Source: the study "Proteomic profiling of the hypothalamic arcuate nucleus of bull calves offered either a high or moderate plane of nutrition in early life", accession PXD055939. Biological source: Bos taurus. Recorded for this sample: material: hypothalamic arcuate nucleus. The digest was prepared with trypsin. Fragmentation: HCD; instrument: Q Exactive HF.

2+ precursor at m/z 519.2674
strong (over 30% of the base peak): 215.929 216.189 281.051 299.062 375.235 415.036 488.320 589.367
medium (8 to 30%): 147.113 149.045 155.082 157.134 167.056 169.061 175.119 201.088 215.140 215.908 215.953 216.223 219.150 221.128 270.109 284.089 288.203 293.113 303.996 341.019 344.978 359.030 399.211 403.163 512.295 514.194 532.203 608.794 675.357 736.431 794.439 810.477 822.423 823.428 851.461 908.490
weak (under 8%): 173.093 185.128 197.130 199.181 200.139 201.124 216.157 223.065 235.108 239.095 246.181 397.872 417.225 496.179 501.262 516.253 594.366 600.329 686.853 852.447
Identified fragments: 589.37 y5, 488.32 y4, 375.24 y3, 175.12 y1, 736.43 y6, 284.09 b3-H2O, 851.46 y7, 532.20 b5-H2O, 288.20 y2, 169.06 b2-H2O, 908.49 y8, 417.23 y7-H2O 2+
Putative peptide: EGDFTLSLR, 0.99
Modifications: none
Monoisotopic mass: 1036.5189 Da
Error: +1.3 ppm
Cleavages seen: 8 of 8
Source protein: Tripartite motif-containing protein 2 (TRIM2, A4IF63)
Protein positions: 398-406
Order taken from the database: none